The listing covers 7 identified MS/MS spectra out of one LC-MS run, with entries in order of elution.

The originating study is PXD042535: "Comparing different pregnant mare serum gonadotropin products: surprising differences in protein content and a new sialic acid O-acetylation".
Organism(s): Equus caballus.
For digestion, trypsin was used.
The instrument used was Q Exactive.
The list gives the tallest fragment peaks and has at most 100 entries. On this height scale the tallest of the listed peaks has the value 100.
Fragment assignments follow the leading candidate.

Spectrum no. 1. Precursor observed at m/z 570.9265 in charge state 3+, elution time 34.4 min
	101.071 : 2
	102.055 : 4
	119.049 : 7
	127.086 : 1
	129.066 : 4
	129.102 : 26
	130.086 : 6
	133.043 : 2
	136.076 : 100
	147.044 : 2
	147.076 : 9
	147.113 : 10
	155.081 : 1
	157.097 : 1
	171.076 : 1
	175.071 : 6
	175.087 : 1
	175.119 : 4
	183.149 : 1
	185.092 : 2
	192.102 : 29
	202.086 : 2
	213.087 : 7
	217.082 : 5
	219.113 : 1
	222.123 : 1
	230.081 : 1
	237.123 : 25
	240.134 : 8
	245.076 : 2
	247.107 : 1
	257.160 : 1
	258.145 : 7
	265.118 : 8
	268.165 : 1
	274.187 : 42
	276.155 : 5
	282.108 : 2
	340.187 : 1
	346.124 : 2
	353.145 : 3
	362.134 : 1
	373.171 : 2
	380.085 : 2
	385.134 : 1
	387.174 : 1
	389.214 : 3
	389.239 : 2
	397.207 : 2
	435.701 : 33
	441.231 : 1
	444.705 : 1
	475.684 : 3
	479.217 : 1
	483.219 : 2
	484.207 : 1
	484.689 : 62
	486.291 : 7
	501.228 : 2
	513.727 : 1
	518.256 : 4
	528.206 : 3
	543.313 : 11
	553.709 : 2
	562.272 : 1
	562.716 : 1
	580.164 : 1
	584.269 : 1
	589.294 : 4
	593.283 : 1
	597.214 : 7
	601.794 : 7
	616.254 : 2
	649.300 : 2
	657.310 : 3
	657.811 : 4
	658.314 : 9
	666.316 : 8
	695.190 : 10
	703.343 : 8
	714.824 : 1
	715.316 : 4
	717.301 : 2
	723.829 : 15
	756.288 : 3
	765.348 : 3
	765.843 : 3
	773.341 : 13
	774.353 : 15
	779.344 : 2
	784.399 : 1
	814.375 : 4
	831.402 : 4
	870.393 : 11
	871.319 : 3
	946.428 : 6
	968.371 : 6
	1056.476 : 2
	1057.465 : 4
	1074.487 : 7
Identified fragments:
- 147.113: y1
- 276.155: y2
- 389.239: y3
- 486.291: y4
- 543.313: y5
- 703.343: y6
- 831.402: y7
- 946.428: y8
- 1074.487: y9
- 601.794: y10 2+
- 666.316: y11 2+
- 723.829: y12 2+
- 774.353: y13 2+
- 265.118: b2
- 765.348: b6
- 129.102: y1-H2O
- 130.086: y1-NH3
- 258.145: y2-H2O
- 814.375: y7-NH3
- 1056.476: y9-H2O
- 1057.465: y9-NH3
- 593.283: y10-NH3 2+
- 657.310: y11-H2O 2+
- 714.824: y12-H2O 2+
- 715.316: y12-NH3 2+
- 765.843: y13-NH3 2+
- 247.107: b2-H2O
- 362.134: b3-H2O
- 237.123: a2
- 127.086: internal GP-CO
- 155.081: internal GP
- 217.082: internal TD
- 245.076: internal DE
- 257.160: internal KQ
- 268.165: internal GPL
- 340.187: internal PLE
- 346.124: internal TDE
- 373.171: internal DEK
- 397.207: internal GPLE
- 501.228: internal DEKQ
- 101.071: imm. Q
- 102.055: imm. E
- 133.043: imm. C(cam)
- 136.076: imm. Y
- 657.811: y11-H2O 2+ iso1
Rank 1: YTDEKQDQC(cam)GPLEK, almost certain, 99%
Elemental formula: C71H111N19O28S
Precursor mass error: +0.6 ppm
Share of listed intensity explained: 50%
Measured neutral mass: 1709.758 Da

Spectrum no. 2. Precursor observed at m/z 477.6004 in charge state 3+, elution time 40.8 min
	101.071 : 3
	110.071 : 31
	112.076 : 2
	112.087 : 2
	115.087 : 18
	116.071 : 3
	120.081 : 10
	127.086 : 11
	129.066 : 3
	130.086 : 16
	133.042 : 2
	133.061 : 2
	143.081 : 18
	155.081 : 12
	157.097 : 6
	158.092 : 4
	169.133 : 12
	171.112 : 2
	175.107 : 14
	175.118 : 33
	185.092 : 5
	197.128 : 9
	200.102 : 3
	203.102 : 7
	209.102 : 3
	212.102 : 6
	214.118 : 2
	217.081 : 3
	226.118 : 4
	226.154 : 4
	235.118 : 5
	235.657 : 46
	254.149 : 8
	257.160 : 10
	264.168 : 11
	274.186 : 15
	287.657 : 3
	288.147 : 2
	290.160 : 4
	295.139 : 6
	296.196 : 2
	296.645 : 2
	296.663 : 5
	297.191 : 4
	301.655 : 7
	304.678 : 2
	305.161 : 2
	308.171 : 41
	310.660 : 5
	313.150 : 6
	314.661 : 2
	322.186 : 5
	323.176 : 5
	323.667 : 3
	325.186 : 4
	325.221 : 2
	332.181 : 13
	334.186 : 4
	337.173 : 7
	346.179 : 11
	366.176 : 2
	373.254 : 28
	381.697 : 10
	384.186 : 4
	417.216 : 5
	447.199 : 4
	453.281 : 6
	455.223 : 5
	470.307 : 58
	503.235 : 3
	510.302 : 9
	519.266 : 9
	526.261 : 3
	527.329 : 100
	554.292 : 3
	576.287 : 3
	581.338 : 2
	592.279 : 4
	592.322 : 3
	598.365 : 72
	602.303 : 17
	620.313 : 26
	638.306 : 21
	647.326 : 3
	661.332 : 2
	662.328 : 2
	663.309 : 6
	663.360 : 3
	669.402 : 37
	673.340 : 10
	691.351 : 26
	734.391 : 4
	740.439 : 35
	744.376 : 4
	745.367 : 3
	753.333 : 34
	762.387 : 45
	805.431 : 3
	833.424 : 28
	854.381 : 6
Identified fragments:
- 175.118: y1
- 274.186: y2
- 373.254: y3
- 470.307: y4
- 235.657: y4 2+
- 527.329: y5
- 264.168: y5 2+
- 598.365: y6
- 669.402: y7
- 740.439: y8
- 171.112: b2
- 308.171: b3
- 519.266: b5
- 620.313: b6
- 310.660: b6 2+
- 691.351: b7
- 346.179: b7 2+
- 762.387: b8
- 381.697: b8 2+
- 833.424: b9
- 417.216: b9 2+
- 158.092: y1-NH3
- 257.160: y2-NH3
- 453.281: y4-NH3
- 510.302: y5-NH3
- 581.338: y6-NH3
- 290.160: b3-H2O
- 602.303: b6-H2O
- 301.655: b6-H2O 2+
- 673.340: b7-H2O
- 337.173: b7-H2O 2+
- 744.376: b8-H2O
- 745.367: b8-NH3
- 592.322: a6
- 663.360: a7
- 734.391: a8
- 805.431: a9
- 101.071: internal AG-CO
- 115.087: internal AA-CO
- 127.086: internal GP-CO
- 129.066: internal AG
- 143.081: internal AA
- 155.081: internal GP
- 169.133: internal PV-CO
- 197.128: internal PV
- 200.102: internal AAG
- 209.102: internal AH
- 212.102: internal PN
- 214.118: internal AAA
- 226.118: internal AGP
- 235.118: internal HP
- 254.149: internal GPV
- 295.139: internal PNT-H2O
- 296.196: internal PVV
- 313.150: internal PNT
- 325.186: internal AGPV
- 384.186: internal PNTA
- 455.223: internal PNTAA
- 526.261: internal PNTAAA
- 110.071: imm. H
- 112.087: imm. R-NH3
Rank 1: VAHPNTAAAAGPVVR, almost certain, 99%
Elemental formula: C62H103N21O18
Precursor mass error: +0.3 ppm
Share of listed intensity explained: 80%
Measured neutral mass: 1429.779 Da

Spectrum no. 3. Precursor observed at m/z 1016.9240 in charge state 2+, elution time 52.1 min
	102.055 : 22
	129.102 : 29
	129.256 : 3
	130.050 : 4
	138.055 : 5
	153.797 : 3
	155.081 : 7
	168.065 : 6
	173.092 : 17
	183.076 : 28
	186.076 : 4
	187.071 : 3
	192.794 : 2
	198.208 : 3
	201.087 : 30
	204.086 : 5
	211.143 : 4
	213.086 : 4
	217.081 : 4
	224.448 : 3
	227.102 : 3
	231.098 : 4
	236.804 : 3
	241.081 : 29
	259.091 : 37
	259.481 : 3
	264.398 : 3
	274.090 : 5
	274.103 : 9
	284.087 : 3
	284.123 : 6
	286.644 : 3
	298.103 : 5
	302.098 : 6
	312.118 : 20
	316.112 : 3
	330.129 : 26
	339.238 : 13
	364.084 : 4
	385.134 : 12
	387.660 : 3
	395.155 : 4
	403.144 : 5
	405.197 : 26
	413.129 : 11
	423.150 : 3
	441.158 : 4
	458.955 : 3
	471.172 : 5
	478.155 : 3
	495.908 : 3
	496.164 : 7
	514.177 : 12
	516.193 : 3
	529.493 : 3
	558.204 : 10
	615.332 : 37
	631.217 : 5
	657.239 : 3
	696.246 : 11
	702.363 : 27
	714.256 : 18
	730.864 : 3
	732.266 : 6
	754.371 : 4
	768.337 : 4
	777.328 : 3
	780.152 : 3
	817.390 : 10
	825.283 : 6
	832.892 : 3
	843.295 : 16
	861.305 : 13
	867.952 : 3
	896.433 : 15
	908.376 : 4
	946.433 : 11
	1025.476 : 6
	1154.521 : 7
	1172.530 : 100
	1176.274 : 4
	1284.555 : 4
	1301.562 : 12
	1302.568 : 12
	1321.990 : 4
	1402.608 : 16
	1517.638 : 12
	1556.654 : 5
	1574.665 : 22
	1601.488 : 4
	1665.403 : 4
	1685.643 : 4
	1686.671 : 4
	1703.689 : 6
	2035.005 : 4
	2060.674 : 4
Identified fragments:
- 405.197: y3
- 615.332: y5
- 702.363: y6
- 817.390: y7
- 946.433: y8
- 1172.530: y10
- 1301.562: y11
- 1402.608: y12
- 1517.638: y13
- 1574.665: y14
- 1703.689: y15
- 201.087: b2
- 330.129: b3
- 516.193: b5
- 631.217: b6
- 732.266: b7
- 861.305: b8
- 130.050: y1-H2O
- 259.091: y2-H2O
- 1154.521: y10-H2O
- 1284.555: y11-NH3
- 1556.654: y14-H2O
- 1686.671: y15-NH3
- 908.376: y16-NH3 2+
- 183.076: b2-H2O
- 312.118: b3-H2O
- 441.158: b4-H2O
- 714.256: b7-H2O
- 843.295: b8-H2O
- 102.055: a1
- 173.092: a2
- 187.071: internal EG
- 211.143: internal PL
- 213.086: internal TE-H2O
- 217.081: internal DT
- 227.102: internal EP
- 231.098: internal TE
- 274.103: internal GDT
- 284.087: internal EGD-H2O
- 298.103: internal EEG-H2O
- 302.098: internal EGD
- 316.112: internal EEG
- 339.238: internal PLK
- 403.144: internal EGDT
- 471.172: internal PEED
- 558.204: internal PEEDS
- 1302.568: y11 iso1
Rank 1: EAEEGDTEPEEDSPLKEE, almost certain, 99%
Elemental formula: C82H125N19O41
Precursor mass error: +2.7 ppm
Share of listed intensity explained: 70%
Measured neutral mass: 2031.833 Da

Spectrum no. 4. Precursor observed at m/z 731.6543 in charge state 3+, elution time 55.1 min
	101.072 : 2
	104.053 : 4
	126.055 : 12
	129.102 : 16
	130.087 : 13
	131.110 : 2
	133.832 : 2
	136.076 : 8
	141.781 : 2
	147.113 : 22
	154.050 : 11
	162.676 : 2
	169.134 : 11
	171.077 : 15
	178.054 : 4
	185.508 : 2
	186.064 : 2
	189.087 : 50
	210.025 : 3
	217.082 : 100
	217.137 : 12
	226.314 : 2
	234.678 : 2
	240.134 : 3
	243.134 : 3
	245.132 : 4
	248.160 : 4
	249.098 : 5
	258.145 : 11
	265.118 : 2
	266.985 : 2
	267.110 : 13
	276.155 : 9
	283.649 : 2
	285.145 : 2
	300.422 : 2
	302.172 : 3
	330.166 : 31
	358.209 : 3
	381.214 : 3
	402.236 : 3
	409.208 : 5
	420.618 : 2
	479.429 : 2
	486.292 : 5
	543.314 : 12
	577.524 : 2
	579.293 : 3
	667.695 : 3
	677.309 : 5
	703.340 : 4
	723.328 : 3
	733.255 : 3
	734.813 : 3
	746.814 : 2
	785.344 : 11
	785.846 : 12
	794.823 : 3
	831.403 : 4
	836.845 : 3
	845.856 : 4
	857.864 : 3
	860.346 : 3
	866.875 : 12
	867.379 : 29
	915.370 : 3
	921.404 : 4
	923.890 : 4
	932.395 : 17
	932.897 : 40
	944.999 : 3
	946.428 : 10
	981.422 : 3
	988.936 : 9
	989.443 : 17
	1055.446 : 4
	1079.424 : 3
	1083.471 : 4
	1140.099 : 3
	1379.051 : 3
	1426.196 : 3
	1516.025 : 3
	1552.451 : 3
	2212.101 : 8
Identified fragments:
- 147.113: y1
- 276.155: y2
- 486.292: y4
- 543.314: y5
- 703.340: y6
- 831.403: y7
- 946.428: y8
- 677.309: y11 2+
- 734.813: y12 2+
- 785.344: y13 2+
- 866.875: y14 2+
- 932.395: y15 2+
- 988.936: y16 2+
- 217.082: b2
- 330.166: b3
- 129.102: y1-H2O
- 130.087: y1-NH3
- 258.145: y2-H2O
- 857.864: y14-H2O 2+
- 923.890: y15-NH3 2+
- 189.087: a2
- 302.172: a3
- 217.137: internal IM-CO
- 243.134: internal EI
- 245.132: internal IM
- 265.118: internal YT
- 101.072: imm. Q
- 104.053: imm. M
- 136.076: imm. Y
- 785.846: y13 2+ iso1
- 989.443: y16 2+ iso1
Rank 1: SEIMYTDEKQDQC(cam)GPLEK and a sodium ion in place of a proton (+21.982 Da), position not fixed by the fragments, highly likely, 90%
Measured neutral mass: 2191.941 Da

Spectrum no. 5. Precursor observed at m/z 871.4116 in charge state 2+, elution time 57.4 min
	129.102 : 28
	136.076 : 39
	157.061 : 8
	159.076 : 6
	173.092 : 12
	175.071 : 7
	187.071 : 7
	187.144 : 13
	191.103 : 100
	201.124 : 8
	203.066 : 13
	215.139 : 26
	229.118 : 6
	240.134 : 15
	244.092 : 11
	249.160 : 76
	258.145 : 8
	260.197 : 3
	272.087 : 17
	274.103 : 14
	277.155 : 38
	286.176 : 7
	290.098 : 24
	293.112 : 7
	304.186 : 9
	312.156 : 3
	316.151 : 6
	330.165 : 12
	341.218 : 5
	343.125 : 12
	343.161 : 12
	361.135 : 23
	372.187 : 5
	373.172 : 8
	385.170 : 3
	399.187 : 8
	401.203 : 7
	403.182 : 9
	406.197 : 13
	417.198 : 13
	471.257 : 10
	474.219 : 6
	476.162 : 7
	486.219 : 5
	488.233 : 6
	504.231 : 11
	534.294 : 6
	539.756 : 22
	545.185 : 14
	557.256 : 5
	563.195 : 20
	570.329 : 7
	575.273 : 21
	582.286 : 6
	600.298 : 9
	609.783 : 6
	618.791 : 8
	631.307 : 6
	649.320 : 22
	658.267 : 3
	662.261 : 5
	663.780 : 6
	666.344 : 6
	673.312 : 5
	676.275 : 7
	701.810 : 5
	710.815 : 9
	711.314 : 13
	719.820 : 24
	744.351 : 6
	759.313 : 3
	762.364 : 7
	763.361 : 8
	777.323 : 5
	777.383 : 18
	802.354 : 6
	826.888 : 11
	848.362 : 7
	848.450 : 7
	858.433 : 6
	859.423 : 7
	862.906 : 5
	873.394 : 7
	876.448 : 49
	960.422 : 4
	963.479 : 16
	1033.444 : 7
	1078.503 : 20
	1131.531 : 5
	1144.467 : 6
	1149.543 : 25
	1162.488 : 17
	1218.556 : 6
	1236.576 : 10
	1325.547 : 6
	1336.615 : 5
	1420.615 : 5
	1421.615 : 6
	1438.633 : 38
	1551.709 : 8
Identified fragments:
- 191.103: y2
- 304.186: y3
- 1336.615: y13
- 277.155: b2
- 406.197: b3
- 534.294: b4
- 649.320: b5
- 777.383: b6
- 876.448: b7
- 963.479: b8
- 1078.503: b9
- 539.756: b9 2+
- 1149.543: b10
- 575.273: b10 2+
- 1236.576: b11
- 618.791: b11 2+
- 1438.633: b13
- 719.820: b13 2+
- 1551.709: b14
- 826.888: b15 2+
- 173.092: y2-H2O
- 286.176: y3-H2O
- 401.203: y4-H2O
- 488.233: y5-H2O
- 848.362: y9-H2O
- 631.307: b5-H2O
- 858.433: b7-H2O
- 859.423: b7-NH3
- 1131.531: b10-H2O
- 1218.556: b11-H2O
- 609.783: b11-H2O 2+
- 1420.615: b13-H2O
- 1421.615: b13-NH3
- 710.815: b13-H2O 2+
- 711.314: b13-NH3 2+
- 249.160: a2
- 848.450: a7
- 157.061: internal SS-H2O
- 159.076: internal AS
- 175.071: internal SS
- 187.071: internal DA
- 187.144: internal LT-CO
- 201.124: internal DL-CO
- 203.066: internal SD
- 215.139: internal LT
- 229.118: internal DL
- 240.134: internal EK-H2O
- 244.092: internal DQ
- 258.145: internal EK
- 272.087: internal SSD-H2O
- 274.103: internal SDA
- 290.098: internal SSD
- 293.112: internal YE
- 312.156: internal DLT-H2O
- 316.151: internal SDL
- 330.165: internal DLT
- 343.161: internal DQV
- 361.135: internal SDAS
- 372.187: internal KDQ
- 373.172: internal EKD
- 403.182: internal SSDL
- 417.198: internal SDLT
- 471.257: internal KDQV
- 136.076: imm. Y
Rank 1: LYEKDQVSDASSDLTA, almost certain, 99%
Elemental formula: C73H116N18O31
Precursor mass error: +1.9 ppm
Share of listed intensity explained: 78%
Measured neutral mass: 1740.809 Da

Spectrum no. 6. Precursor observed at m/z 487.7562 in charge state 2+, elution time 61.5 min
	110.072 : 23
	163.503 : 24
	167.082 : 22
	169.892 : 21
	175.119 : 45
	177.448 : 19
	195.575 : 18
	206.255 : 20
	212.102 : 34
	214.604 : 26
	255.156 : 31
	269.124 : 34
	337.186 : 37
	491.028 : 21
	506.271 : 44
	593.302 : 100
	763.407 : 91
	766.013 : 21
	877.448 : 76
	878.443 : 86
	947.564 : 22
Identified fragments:
- 175.119: y1
- 506.271: y4
- 593.302: y5
- 763.407: y7
- 877.448: y8
- 212.102: b2
- 269.124: b3
Rank 1: PNGLSPAYR, almost certain, 99%
Elemental formula: C43H67N13O13
Precursor mass error: -0.3 ppm
Share of listed intensity explained: 52%
Measured neutral mass: 973.498 Da

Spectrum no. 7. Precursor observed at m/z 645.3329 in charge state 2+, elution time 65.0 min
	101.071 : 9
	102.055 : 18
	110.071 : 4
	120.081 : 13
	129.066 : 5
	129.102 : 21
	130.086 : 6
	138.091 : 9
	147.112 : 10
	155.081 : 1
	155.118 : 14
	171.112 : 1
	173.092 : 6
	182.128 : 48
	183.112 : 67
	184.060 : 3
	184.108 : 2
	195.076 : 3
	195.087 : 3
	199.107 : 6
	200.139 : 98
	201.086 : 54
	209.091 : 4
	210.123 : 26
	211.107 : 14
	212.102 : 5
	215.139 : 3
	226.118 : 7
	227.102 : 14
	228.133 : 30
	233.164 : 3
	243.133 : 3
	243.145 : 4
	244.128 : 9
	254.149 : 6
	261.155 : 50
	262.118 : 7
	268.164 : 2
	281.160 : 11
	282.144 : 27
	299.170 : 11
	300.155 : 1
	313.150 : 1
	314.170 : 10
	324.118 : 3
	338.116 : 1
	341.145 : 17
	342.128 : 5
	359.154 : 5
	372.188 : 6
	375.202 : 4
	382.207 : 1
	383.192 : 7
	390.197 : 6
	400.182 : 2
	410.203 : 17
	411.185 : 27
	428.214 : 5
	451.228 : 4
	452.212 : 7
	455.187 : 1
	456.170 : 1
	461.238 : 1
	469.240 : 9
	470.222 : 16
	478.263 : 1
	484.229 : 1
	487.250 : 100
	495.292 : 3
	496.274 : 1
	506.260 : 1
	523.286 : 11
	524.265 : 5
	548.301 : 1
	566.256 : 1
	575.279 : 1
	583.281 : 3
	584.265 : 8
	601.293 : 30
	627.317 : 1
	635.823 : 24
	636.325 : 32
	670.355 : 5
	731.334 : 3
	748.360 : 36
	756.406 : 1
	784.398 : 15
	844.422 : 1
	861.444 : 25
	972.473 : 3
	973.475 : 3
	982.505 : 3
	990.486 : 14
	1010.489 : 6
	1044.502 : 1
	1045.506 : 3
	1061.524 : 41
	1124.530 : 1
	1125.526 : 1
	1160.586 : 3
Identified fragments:
- 147.112: y1
- 261.155: y2
- 390.197: y3
- 487.250: y4
- 601.293: y5
- 748.360: y6
- 861.444: y7
- 990.486: y8
- 1061.524: y9
- 1160.586: y10
- 228.133: b2
- 299.170: b3
- 428.214: b4
- 129.102: y1-H2O
- 130.086: y1-NH3
- 243.145: y2-H2O
- 244.128: y2-NH3
- 372.188: y3-H2O
- 469.240: y4-H2O
- 470.222: y4-NH3
- 583.281: y5-H2O
- 584.265: y5-NH3
- 731.334: y6-NH3
- 844.422: y7-NH3
- 972.473: y8-H2O
- 1044.502: y9-NH3
- 210.123: b2-H2O
- 211.107: b2-NH3
- 281.160: b3-H2O
- 282.144: b3-NH3
- 410.203: b4-H2O
- 411.185: b4-NH3
- 523.286: b5-H2O
- 524.265: b5-NH3
- 670.355: b6-H2O
- 784.398: b7-H2O
- 1010.489: b9-H2O
- 1124.530: b10-H2O
- 1125.526: b10-NH3
- 101.071: a1
- 200.139: a2
- 635.823: p-H2O 2+
- 171.112: internal VA
- 173.092: internal AE-CO
- 184.108: internal NP-CO
- 199.107: internal PE-CO
- 201.086: internal AE
- 209.091: internal PE-H2O
- 212.102: internal NP
- 215.139: internal EL-CO
- 227.102: internal PE
- 243.133: internal EL
- 262.118: internal FN
- 300.155: internal VAE
- 314.170: internal AEL
- 341.145: internal NPE
- 375.202: internal LFN
- 455.187: internal NPEN
- 461.238: internal AELF
- 102.055: imm. E
- 120.081: imm. F
- 636.325: p-H2O 2+ iso1
- 973.475: y8-H2O iso1
- 1045.506: y9-NH3 iso1
Rank 1: QVAELFNPENK via the M+1 peak, almost certain, 99%
Elemental formula: C57H89N15O19
Share of listed intensity explained: 81%
Measured neutral mass: 1288.651 Da (M+1 peak)